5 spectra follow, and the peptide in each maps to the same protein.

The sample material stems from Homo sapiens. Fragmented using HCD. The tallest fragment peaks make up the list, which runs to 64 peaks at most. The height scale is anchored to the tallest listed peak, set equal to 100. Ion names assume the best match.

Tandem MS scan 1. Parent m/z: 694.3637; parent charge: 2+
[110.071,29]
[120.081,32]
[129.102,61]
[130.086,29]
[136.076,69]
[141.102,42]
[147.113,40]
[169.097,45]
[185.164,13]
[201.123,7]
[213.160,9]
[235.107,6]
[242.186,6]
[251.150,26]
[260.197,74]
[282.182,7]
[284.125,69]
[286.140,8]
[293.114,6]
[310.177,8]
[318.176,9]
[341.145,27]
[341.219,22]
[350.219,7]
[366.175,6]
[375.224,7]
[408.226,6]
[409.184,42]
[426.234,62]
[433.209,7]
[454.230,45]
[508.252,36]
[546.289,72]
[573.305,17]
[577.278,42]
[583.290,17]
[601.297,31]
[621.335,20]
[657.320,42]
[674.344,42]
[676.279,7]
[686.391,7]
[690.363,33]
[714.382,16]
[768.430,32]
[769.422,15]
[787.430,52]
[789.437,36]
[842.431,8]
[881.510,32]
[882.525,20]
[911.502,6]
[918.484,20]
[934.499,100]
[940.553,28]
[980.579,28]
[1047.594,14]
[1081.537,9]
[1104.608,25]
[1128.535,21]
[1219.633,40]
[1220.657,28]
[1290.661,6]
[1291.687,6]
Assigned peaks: 147.113: y1, 260.197: y2, 375.224: y3, 546.289: y5, 674.344: y6, 787.430: y7, 934.499: y8, 1047.594: y9, 1104.608: y10, 1219.633: y11, 1290.661: y12, 169.097: b2, 284.125: b3, 341.145: b4, 454.230: b5, 601.297: b6, 714.382: b7, 842.431: b8, 1128.535: b11, 129.102: y1-18, 130.086: y1-17, 242.186: y2-18, 657.320: y6-17, 769.422: y7-18, 583.290: b6-18, 141.102: a2, 426.234: a5, 573.305: a6, 686.391: a7, 286.140: internal DGL, 433.209: internal DGLF, 120.081: immonium F
Proposed peptide: PADGLFIQGNDLK, very strong, 99%

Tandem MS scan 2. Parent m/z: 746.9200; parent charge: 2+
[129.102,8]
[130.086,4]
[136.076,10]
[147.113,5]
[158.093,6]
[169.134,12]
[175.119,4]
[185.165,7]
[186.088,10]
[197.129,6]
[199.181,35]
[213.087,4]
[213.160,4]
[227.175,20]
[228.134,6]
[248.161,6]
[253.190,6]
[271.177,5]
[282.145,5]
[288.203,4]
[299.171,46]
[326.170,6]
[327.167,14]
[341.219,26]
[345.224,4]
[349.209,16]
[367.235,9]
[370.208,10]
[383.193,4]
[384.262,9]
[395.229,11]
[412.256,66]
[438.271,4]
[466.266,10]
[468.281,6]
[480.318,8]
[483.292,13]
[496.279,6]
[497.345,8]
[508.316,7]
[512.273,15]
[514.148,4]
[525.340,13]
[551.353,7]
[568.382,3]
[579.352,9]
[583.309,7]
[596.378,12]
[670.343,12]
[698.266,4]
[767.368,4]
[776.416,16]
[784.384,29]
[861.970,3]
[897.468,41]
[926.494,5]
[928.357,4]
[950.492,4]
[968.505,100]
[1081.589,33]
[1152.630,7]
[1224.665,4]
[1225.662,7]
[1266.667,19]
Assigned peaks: 147.113: y1, 248.161: y2, 349.209: y3, 512.273: y4, 583.309: y5, 670.343: y6, 784.384: y7, 897.468: y8, 968.505: y9, 1081.589: y10, 1152.630: y11, 1266.667: y12, 227.175: b2, 341.219: b3, 412.256: b4, 525.340: b5, 596.378: b6, 129.102: y1-18, 130.086: y1-17, 950.492: y9-18, 395.229: b4-17, 508.316: b5-17, 579.352: b6-17, 199.181: a2, 384.262: a4, 497.345: a5, 568.382: a6, 158.093: internal NA-28, 186.088: internal NA, 228.134: internal IN, 299.171: internal INA, 370.208: internal NAIA, 136.076: immonium Y
Proposed peptide: LINAIAINSAYTTK, very strong, 99%

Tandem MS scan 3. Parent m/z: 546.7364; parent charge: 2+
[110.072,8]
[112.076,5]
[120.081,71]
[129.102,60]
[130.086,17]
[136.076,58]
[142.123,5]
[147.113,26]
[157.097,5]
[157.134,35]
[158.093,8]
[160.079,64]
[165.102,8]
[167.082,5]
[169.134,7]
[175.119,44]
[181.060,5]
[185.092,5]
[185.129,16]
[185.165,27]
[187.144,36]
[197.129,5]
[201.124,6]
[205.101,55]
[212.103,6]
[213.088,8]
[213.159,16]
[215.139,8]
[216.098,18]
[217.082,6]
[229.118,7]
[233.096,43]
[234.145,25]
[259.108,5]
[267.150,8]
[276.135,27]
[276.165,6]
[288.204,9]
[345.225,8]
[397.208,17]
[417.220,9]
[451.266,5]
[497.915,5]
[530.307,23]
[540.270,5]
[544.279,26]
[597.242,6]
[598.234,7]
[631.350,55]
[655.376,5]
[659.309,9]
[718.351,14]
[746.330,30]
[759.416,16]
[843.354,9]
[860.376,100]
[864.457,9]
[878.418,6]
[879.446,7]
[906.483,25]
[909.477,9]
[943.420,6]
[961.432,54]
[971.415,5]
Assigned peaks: 147.113: y1, 234.145: y2, 397.208: y3, 544.279: y4, 659.309: y5, 746.330: y6, 860.376: y7, 961.432: y8, 233.096: b2, 129.102: y1-18, 130.086: y1-17, 843.354: y7-17, 943.420: y8-18, 205.101: a2, 216.098: internal TN, 120.081: immonium F, 136.076: immonium Y
Proposed peptide: MTNSDFYSK, very strong, 99%

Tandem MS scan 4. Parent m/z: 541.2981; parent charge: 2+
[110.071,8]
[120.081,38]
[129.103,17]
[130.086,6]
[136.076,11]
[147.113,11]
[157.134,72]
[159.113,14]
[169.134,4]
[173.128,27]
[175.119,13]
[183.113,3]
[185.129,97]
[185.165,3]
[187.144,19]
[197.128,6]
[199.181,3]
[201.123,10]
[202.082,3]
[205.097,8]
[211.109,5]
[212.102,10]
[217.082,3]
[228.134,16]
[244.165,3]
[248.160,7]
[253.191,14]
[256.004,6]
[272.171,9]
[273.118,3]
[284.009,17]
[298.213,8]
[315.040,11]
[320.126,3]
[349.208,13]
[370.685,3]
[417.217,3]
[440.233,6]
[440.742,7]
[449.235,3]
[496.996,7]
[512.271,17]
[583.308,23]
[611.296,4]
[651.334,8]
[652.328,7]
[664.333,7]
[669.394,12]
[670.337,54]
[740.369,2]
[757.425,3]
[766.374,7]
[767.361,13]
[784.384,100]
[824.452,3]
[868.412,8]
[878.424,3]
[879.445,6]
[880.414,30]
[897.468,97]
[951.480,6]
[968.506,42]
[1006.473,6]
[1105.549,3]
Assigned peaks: 147.113: y1, 248.160: y2, 349.208: y3, 512.271: y4, 583.308: y5, 670.337: y6, 784.384: y7, 897.468: y8, 449.235: y8(2+), 968.506: y9, 185.129: b2, 298.213: b3, 129.103: y1-18, 130.086: y1-17, 652.328: y6-18, 766.374: y7-18, 767.361: y7-17, 440.233: y8-18(2+), 951.480: y9-17, 157.134: a2, 202.082: internal NS, 228.134: internal IN, 273.118: internal NSA, 136.076: immonium Y
Proposed peptide: IAINSAYTTK, very strong, 99%

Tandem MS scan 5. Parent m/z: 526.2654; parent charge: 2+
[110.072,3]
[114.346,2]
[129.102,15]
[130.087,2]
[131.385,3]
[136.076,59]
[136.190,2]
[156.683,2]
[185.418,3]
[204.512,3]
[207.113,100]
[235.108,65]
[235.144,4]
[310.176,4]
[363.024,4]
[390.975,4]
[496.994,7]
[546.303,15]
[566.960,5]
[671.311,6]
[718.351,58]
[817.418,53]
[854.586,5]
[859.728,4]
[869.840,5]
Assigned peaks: 310.176: y2, 546.303: y4, 718.351: y6, 817.418: y7, 235.108: b2, 129.102: y1-18, 130.087: y1-17, 207.113: a2, 110.072: immonium H, 136.076: immonium Y
Proposed peptide: AYVGDVHYK, very strong, 98%

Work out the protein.
Plasma membrane calcium-transporting ATPase 2 (ATP2B2, Q01814).

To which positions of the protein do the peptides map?
MTNSDFYSK (4-12), PADGLFIQGNDLK (223-235), AYVGDVHYK (514-522), LINAIAINSAYTTK (538-551), IAINSAYTTK (542-551).

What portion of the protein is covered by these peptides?
4% (45 of 1243 residues).